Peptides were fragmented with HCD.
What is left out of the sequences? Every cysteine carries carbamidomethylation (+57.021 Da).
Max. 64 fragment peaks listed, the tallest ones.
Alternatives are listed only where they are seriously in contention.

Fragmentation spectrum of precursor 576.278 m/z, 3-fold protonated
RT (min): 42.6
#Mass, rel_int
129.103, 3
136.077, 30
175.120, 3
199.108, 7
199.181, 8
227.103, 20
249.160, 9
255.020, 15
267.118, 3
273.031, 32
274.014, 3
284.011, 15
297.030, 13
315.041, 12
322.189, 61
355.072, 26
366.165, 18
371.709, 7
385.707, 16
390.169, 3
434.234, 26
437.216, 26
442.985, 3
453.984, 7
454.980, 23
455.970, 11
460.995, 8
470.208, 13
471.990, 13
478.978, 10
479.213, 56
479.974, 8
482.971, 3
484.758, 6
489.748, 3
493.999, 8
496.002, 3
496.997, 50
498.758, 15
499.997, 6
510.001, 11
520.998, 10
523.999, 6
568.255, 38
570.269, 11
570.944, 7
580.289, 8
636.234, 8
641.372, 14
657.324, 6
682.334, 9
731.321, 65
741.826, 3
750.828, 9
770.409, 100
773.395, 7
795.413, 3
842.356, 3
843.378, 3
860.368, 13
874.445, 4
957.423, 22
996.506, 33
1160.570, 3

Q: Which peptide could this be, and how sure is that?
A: LLREEEPEYMDFR
How sure: 0.99

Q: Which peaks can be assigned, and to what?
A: y1 (175.120), y2 (322.189), y3 (437.216), y4 (568.255), y5 (731.321), y5²⁺ (366.165), y6 (860.368), y7 (957.423), y7²⁺ (479.213), y11²⁺ (750.828), b6 (770.409), b6²⁺ (385.707), b7²⁺ (434.234), b8 (996.506), b8²⁺ (498.758), b9²⁺ (580.289), y6-H2O (842.356), y7-H2O²⁺ (470.208), y11-H2O²⁺ (741.826), b8-H2O²⁺ (489.748), a2 (199.181), precursor-H2O³⁺ (570.269), int(EP-CO) (199.108), int(EP) (227.103), int(PEY) (390.169), int(PEYMD) (636.234), imm(Y) (136.077)